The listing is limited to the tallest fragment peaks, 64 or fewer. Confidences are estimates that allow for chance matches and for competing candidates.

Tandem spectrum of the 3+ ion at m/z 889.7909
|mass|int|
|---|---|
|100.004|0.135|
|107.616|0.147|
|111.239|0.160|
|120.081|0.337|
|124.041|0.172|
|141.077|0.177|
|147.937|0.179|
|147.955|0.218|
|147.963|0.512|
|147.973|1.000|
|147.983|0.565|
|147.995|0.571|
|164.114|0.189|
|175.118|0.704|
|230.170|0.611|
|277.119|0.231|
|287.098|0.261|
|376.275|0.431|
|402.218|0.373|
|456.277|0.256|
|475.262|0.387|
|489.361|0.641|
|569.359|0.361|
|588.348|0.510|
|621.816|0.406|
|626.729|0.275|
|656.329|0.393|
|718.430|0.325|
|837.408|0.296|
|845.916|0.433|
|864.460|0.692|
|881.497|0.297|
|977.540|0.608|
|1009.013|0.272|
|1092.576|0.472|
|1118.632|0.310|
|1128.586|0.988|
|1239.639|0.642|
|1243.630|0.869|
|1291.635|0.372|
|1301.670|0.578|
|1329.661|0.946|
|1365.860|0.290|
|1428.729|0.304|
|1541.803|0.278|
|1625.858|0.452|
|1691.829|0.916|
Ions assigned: y1 at 175.118 | y5 at 475.262 | y6 at 588.348 | y8 at 864.460 | y9 at 977.540 | y10 at 1092.576 | y11 at 1239.639 | b9 at 1128.586 | b10++ at 621.816 | b11 at 1329.661 | b12 at 1428.729 | b14++ at 845.916 | b2-NH3 at 456.277 | b3-NH3 at 569.359 | b6-H2O at 881.497 | b11-H2O++ at 656.329 | b14-NH3++ at 837.408 | a11 at 1301.670 | internal FE at 277.119 | internal GDN at 287.098 | imm(F) at 120.081 | cleaved tag at 230.170
Top hit: (tmt)-SRLPESGGDNSVFDIFELTGAAR (90%)
Mods: a TMT 6/10/11-plex tag on the N-terminus
Intensity explained: 52%
Backbone bonds with an ion: 10 of 22
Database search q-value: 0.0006
Precursor neutral mass: 2666.351 Da
Peptide ends: one end was not made by the enzyme

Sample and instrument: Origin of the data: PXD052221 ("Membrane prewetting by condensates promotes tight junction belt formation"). The biological material was derived from Canis lupus familiaris. APEX2 biotin-phenol labelling, SP3 digestion with trypsin, TMT10plex labelling, high-pH fractionation into 6 fractions, nanoLC on Orbitrap Fusion Lumos, data-dependent acquisition. Recorded for this sample: strain: MDCK-II. Digestion of the proteins employed trypsin. Acquired on Orbitrap Fusion Lumos.